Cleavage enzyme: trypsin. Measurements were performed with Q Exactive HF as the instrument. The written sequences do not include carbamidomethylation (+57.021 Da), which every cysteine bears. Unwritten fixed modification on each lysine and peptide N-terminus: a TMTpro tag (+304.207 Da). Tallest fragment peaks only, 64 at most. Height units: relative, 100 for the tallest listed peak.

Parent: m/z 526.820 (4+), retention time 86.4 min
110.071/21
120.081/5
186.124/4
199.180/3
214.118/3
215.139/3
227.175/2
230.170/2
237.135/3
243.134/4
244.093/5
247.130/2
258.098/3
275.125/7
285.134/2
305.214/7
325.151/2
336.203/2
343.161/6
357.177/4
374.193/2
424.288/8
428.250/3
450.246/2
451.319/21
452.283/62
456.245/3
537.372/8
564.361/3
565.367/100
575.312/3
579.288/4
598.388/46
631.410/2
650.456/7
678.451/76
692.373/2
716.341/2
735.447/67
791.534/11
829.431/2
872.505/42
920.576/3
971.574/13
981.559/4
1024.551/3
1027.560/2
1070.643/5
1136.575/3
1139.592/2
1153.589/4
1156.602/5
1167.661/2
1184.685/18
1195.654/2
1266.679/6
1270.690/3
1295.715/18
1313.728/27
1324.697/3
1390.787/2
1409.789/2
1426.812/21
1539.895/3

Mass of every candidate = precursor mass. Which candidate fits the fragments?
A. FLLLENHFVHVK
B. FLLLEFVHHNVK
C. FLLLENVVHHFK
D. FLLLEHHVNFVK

FLLLENVVHHFK, option C. Number of matched b and y ions: 11 for A, 10 for B, 15 for C and 10 for D.

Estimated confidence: near certain
Peaks accounted for:
110.071,H immonium
120.081,F immonium
186.124,internal NV-CO
199.180,internal LL-CO
214.118,internal NV
215.139,internal LE-CO
227.175,internal LL
237.135,internal VH
243.134,internal LE
244.093,internal EN
247.130,internal HH-CO
275.125,internal HH
285.134,internal HF
305.214,intact tag
325.151,internal ENV-H2O
336.203,internal VVH
343.161,internal ENV
357.177,internal LEN
374.193,internal VHH
424.288,a1
450.246,internal NVVH
451.319,y1
452.283,b1
456.245,internal LENV
537.372,a2
565.367,b2
598.388,y2
650.456,a3
678.451,b3
735.447,y3
791.534,b4
872.505,y4
920.576,b5
971.574,y5
1070.643,y6
1167.661,y7-NH3
1184.685,y7
1295.715,y8-H2O
1313.728,y8
1409.789,y9-NH3
1426.812,y9
1539.895,y10